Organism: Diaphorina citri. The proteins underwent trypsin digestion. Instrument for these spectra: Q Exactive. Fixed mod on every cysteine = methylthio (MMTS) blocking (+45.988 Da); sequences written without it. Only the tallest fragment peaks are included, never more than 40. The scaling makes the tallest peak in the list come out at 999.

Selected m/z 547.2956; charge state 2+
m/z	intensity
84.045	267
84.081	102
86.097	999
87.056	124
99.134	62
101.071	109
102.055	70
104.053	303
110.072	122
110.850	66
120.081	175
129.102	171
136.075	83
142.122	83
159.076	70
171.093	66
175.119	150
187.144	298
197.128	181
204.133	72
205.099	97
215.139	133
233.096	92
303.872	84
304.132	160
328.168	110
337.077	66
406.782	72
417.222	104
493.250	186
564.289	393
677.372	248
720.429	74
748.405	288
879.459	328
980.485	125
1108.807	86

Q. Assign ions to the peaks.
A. y(1) +R 175.119, y(4) +GFN 493.250, y(5) +A 564.289, y(6) +I 677.372, y(7) +A 748.405, y(8) +M 879.459, y(9) +T 980.485, b(2) +IT 215.139, b(4) +MA 417.222, b(2)-H2O 197.128, b(3)-H2O 328.168, a(2) 187.144, internal GF 205.099, internal TM 233.096, internal TMA 304.132, immonium L/I 86.097, immonium N 87.056, immonium M 104.053, immonium F 120.081

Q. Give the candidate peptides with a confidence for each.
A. ITMAIAGFNR (99%)

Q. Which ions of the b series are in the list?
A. b2 and b4.

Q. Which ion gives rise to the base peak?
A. m/z 86.097 corresponds to immonium L/I, i.e. the immonium ion of leucine or isoleucine.